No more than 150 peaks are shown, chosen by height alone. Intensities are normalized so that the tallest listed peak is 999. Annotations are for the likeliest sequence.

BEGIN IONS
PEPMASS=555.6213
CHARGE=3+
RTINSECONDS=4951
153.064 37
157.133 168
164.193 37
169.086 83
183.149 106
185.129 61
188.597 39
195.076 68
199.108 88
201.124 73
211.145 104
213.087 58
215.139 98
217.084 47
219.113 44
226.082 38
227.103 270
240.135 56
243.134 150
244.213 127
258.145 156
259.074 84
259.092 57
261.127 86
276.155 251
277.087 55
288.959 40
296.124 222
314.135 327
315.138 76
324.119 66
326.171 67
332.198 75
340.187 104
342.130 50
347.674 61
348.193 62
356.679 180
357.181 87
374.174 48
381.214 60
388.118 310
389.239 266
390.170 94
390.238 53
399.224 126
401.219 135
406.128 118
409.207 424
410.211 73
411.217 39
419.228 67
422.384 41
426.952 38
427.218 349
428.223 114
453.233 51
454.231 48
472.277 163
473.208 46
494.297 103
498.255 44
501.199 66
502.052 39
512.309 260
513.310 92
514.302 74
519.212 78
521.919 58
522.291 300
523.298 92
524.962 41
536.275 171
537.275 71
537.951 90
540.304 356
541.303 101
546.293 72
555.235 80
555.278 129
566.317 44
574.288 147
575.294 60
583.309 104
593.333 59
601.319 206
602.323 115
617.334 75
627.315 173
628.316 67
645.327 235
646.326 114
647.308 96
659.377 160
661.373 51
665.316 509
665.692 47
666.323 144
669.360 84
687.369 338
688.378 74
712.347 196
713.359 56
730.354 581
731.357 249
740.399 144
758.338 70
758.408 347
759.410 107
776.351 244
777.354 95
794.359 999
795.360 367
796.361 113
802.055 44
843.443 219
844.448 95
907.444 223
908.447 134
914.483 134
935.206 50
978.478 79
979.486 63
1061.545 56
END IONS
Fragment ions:
157.133 int. AI-CO
183.149 a(2)
185.129 int. AI
199.108 int. PE-CO
201.124 int. SI
211.145 b(2)
215.139 int. IE-CO
217.084 int. ES
219.113 int. FA
227.103 int. PE
243.134 int. IE
258.145 y(2)-H2O
259.074 int. EM[Oxidation]-H2O
259.092 int. EE
261.127 int. M[Oxidation]L
276.155 y(2)
277.087 int. EM[Oxidation]
296.124 int. PES-H2O
314.135 int. PES
315.138 int. PES isotope
332.198 int. IFA
340.187 b(3)
348.193 int. SIF
388.118 int. EEM[Oxidation]-H2O
389.239 y(3)
390.170 int. EM[Oxidation]L
399.224 a(4)
406.128 int. EEM[Oxidation]
409.207 b(4)-H2O
410.211 b(4)-H2O isotope
411.217 b(4)-H2O 2nd isotope
419.228 int. SIFA
427.218 b(4)
428.223 b(4) isotope
472.277 y(4)-CH4SO
512.309 a(5)
513.310 a(5) isotope
519.212 int. IEEM[Oxidation]
522.291 b(5)-H2O
523.298 b(5)-H2O isotope
536.275 y(4)
537.275 y(4) isotope
540.304 b(5)
541.303 b(5) isotope
574.288 int. PESIF
575.294 int. PESIF isotope
601.319 y(5)-CH4SO
602.323 y(5)-CH4SO isotope
645.327 int. PESIFA
646.326 int. PESIFA isotope
647.308 y(5)-H2O
659.377 a(6)
665.316 y(5)
666.323 y(5) isotope
669.360 b(6)-H2O
687.369 b(6)
688.378 b(6) isotope
740.399 b(7)-H2O
758.408 b(7)
759.410 b(7) isotope
776.351 y(6)-H2O
777.354 y(6)-H2O isotope
794.359 y(6)
795.360 y(6) isotope
796.361 y(6) 2nd isotope
843.443 y(7)-CH4SO
844.448 y(7)-CH4SO isotope
907.444 y(7)
908.447 y(7) isotope
914.483 y(8)-CH4SO
978.478 y(8)
979.486 y(8) isotope
1061.545 y(9)-CH4SO
Match: LPESIFAIEEM[Oxidation]LEK (prob. 0.99)
Elemental formula: C75H121N15O25S
Precursor mass error: +2.5 ppm
Source protein: Unconventional myosin IB (EHI_110810, C4LUC7)
Residues: 701-714
Measured neutral mass: 1663.842 Da
Residues whose order the peaks leave open: L1-P2, E13-K14

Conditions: Sample from Entamoeba histolytica HM-1:IMSS. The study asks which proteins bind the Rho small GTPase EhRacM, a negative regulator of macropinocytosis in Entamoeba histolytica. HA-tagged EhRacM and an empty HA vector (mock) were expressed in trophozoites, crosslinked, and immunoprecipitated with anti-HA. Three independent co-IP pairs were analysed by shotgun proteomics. Recorded for this sample: strain: HM-1:IMSS; material: trophozoites; genotype: HA-EhRacM overexpression; treatment: DSP crosslinking; medium: BIS medium; extract: anti-HA co-immunoprecipitation eluate. The protease used was trypsin. Instrument used: Orbitrap Fusion Lumos.